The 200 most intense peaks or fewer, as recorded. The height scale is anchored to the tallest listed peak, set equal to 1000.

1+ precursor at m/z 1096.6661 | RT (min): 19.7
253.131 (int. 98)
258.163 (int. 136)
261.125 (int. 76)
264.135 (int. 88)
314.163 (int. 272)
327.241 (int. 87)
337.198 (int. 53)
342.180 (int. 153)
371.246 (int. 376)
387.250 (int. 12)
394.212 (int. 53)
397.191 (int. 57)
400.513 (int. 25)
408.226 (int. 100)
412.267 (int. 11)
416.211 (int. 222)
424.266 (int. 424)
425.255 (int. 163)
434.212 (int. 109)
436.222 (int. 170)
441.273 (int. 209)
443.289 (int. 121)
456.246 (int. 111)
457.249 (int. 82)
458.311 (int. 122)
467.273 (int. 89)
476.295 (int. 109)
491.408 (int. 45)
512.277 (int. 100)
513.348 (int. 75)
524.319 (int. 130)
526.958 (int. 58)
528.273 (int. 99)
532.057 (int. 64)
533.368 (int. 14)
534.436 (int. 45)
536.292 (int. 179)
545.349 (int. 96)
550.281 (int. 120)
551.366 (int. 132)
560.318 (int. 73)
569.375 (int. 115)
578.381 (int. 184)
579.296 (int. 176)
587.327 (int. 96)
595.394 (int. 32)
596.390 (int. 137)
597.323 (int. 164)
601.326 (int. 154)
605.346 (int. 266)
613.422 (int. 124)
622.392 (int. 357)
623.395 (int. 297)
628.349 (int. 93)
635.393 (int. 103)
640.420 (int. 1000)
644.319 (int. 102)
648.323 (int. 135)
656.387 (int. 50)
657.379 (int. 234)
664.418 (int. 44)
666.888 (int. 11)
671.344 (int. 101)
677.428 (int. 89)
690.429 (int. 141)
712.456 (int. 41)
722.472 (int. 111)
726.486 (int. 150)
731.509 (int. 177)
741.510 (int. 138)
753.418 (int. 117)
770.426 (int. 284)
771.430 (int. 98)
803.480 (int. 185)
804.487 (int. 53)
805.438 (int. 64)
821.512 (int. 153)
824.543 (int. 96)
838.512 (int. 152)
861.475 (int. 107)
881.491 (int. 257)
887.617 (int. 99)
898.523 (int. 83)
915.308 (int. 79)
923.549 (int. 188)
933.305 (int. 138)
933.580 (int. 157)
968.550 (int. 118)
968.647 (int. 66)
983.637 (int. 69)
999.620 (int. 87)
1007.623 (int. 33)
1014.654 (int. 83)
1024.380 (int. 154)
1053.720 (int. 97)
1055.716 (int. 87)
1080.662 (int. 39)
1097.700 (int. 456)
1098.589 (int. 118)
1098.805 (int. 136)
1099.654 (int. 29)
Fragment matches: b6 (640.420); b4-NH3 (424.266); int KNK (371.246); y6 (770.426); y7-NH3 (881.491); b7 (803.480); b5-H2O (551.366); b5 (569.375); y4 (528.273); y6 isotope (771.430); b3 (327.241); y7 (898.523); b7 isotope (804.487); y5 (656.387)
Match: VVKNKAYFK [99%]
Mods: none; Monoisotopic mass: 1095.6441 Da; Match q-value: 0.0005; Source protein: Large ribosomal subunit protein uL18 (RPL5, P46777); Organism: Homo sapiens; Neutral mass: 1095.659 Da; Order not shown by the fragments: F8-K9

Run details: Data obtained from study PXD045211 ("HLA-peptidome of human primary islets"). The origin of the sample is Homo sapiens. Sample details: material: pancreatic islets; clinical group: non-diabetic donor; treatment: none (untreated); extract: HLA class I-bound peptides (W6/32 immunoprecipitation). No protease was used to prepare these peptides. The instrument was timsTOF SCP.